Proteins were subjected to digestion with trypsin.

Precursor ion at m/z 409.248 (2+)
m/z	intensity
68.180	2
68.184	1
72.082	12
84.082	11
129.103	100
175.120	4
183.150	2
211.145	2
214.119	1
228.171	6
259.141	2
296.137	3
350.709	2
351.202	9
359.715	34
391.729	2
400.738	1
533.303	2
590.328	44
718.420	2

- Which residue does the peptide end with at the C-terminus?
  Arginine, i.e. R.

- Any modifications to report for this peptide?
  The answer is no.

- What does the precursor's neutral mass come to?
  First m/z − 1.00728, then × 2: 816.481 Da.

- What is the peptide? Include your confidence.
  VKGGTVTR - 0.99

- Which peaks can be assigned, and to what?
  V immonium = 72.082, K-NH3 immonium = 84.082, y1 = 175.120, b2-NH3 = 211.145, b2 = 228.171, y2-NH3 = 259.141, y7-H2O(2+) = 350.709, y7-NH3(2+) = 351.202, y7(2+) = 359.715, p-NH3(2+) = 400.738, y5 = 533.303, y6 = 590.328, y7 = 718.420

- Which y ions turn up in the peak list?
  y1, y5, y6 and y7.

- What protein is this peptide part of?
  Large ribosomal subunit protein bL20 (rplT, P66107), residues 4 to 11.

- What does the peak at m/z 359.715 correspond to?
  That peak, m/z 359.715, is y7(2+): the last 7 residues (KGGTVTR), charge 2+.

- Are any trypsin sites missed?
  The enzyme failed to cut after K2, giving a count of 1.